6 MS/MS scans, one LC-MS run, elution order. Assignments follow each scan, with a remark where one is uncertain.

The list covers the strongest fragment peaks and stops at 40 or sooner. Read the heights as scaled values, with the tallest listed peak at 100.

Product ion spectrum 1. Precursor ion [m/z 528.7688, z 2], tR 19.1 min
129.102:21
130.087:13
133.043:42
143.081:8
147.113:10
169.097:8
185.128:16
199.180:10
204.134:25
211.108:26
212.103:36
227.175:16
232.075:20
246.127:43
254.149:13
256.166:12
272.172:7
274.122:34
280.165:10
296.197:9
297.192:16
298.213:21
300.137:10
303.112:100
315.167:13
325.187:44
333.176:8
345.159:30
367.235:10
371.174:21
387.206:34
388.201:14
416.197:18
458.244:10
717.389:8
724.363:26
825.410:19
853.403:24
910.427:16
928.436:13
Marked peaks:
y1 +K	147.113
y2 +G	204.134
y3 +E	333.176
y6 +LRD	717.389
b2 +LD(-h2o)	211.108
b6	724.363
b7 +E	853.403
b8 +G	910.427
y1-18	129.102
y1-17	130.087
y3-18	315.167
a7	825.410
Sequences that fit:
1) LD(-h2o)ELRDEGK, 0.85
2) anything else, 0.15

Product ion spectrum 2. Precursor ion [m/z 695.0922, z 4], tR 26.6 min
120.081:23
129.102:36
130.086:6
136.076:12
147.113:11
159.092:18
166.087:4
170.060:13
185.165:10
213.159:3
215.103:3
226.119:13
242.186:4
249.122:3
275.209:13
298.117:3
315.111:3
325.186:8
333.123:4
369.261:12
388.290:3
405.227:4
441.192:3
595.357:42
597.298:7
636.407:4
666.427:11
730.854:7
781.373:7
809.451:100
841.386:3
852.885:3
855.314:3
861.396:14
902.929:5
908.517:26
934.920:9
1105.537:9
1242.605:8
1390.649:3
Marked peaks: nothing assigned
Sequences that fit: no reliable match

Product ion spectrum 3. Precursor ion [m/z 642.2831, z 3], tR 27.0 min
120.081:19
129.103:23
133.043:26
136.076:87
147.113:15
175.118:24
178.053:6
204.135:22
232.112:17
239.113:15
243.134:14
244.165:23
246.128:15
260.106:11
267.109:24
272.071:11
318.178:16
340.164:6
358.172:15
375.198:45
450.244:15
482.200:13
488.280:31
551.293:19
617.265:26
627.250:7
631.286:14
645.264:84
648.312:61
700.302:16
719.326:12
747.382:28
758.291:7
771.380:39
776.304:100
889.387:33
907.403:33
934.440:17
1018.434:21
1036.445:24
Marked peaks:
y1 +K	147.113
y2 +G	204.135
y3 +N	318.178
y4 +G	375.198
y5 +L	488.280
y6 +C(cam)	648.312
y7 +V	747.382
y8 +C(cam)	907.403
y9 +E	1036.445
b2 +HE	267.109
b5 +TGG	482.200
b6 +Y	645.264
b7 +M	776.304
b8 +L	889.387
b9 +E	1018.434
y1-18	129.103
y4-17	358.172
y6-17	631.286
b6-18	627.250
b7-18	758.291
a2	239.113
a3	340.164
a6	617.265
internal C(cam)V-28	232.112
internal LE	243.134
internal C(cam)V	260.106
imm. C(cam)	133.043
imm. Y	136.076
Sequences that fit:
1) HETGGYMLEC(cam)VC(cam)LGNGK, 0.99

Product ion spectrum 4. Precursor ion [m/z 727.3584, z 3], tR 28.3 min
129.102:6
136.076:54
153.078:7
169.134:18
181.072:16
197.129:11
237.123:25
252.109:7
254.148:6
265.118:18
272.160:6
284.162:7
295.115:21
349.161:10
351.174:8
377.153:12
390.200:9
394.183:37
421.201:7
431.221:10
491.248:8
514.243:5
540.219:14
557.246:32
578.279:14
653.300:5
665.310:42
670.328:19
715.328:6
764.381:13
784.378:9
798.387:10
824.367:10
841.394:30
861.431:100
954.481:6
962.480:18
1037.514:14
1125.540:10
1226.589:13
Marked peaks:
y3 +NEK	390.200
y4 +T	491.248
y5 +S	578.279
y6 +S	665.310
y7 +V	764.381
y8 +P	861.431
y8(2+)	431.221
y9 +T	962.480
y10 +Y	1125.540
y11 +T	1226.589
b1 +(carb)-H	181.072
b2 +N	295.115
b3 +V	394.183
b4 +Y	557.246
b5 +I	670.328
b6 +N	784.378
b7 +G	841.394
b7(2+)	421.201
b8 +I	954.481
y1-18	129.102
y4-18(2+)	237.123
b3-17	377.153
b4-17	540.219
b5-17	653.300
b7-17	824.367
b9-18	1037.514
a1	153.078
internal PV-28	169.134
internal PV	197.129
internal GIT-18	254.148
internal TY	265.118
internal GIT	272.160
internal PVS	284.162
imm. Y	136.076
Sequences that fit:
1) (carb)-HNVYINGITYTPVSSTNEK, 0.90

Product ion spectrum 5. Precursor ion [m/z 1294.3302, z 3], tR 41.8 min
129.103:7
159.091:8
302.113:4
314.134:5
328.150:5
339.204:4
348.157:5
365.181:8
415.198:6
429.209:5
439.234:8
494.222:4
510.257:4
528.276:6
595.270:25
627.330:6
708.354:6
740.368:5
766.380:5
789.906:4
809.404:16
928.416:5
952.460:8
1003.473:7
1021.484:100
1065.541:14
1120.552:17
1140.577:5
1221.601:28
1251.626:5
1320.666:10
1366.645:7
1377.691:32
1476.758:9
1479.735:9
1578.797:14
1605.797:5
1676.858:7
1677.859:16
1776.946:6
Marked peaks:
y2 +W(diox)K	365.181
y3 +E	494.222
y4 +T	595.270
y5 +I	708.354
y6 +T	809.404
y8 +PD	1021.484
y9 +V	1120.552
y10 +T	1221.601
y11 +V	1320.666
y12 +G	1377.691
y13 +V	1476.758
y14 +E	1605.797
y15 +A	1676.858
b3 +KYF	439.234
b6 +PET	766.380
b7 +W	952.460
b8 +I	1065.541
b9 +W	1251.626
b10 +D	1366.645
b11 +L	1479.735
b11(2+)	740.368
b12 +V	1578.797
b12(2+)	789.906
b13 +V	1677.859
b14 +V	1776.946
y1-18	129.103
y2-17	348.157
y8-18	1003.473
internal WD	302.113
internal PDT	314.134
internal PET	328.150
internal IWD	415.198
imm. W	159.091
Sequences that fit:
1) KYFPETWIWDLVVVNSAGVAEVGVTVPDTITEW(diox)K, 0.90

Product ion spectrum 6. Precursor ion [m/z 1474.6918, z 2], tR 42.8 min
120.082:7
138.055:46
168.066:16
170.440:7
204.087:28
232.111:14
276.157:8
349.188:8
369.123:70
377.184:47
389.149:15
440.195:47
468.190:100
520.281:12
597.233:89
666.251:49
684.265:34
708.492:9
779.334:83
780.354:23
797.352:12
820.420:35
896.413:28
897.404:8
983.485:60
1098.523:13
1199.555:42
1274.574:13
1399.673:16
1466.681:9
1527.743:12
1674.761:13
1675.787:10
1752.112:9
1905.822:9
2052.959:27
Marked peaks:
y2 +EK	276.157
y4 +LM	520.281
y7 +GKD	820.420
y8 +Y	983.485
y9 +D	1098.523
y10 +T	1199.555
y12 +TV	1399.673
y13 +Q	1527.743
y17	2052.959
b3 +(pyro)-EPC(cam)	369.123
b4 +V	468.190
b5 +E	597.233
b6 +S	684.265
b7 +L	797.352
b8 +V	896.413
b11 +SQY	1274.574
b6-18	666.251
b7-18	779.334
a4	440.195
internal YGK	349.188
internal FQT	377.184
internal C(cam)VE	389.149
imm. F	120.082
Sequences that fit:
1) (pyro)-EPC(cam)VESLVSQYFQTVTDYGKDLMEK, 0.75
2) anything else, 0.25

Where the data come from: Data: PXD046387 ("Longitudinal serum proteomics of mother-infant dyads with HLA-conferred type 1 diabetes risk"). Sample source (organism): Homo sapiens. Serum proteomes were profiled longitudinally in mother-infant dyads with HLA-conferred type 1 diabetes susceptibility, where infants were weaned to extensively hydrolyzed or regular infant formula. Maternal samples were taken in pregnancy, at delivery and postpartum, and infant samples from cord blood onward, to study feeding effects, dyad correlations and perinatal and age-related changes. Sample details: material: serum; clinical group: HLA-conferred type 1 diabetes risk. Peptides were produced with trypsin as the protease. Acquisition details: instrument Q Exactive HF, fragmentation HCD.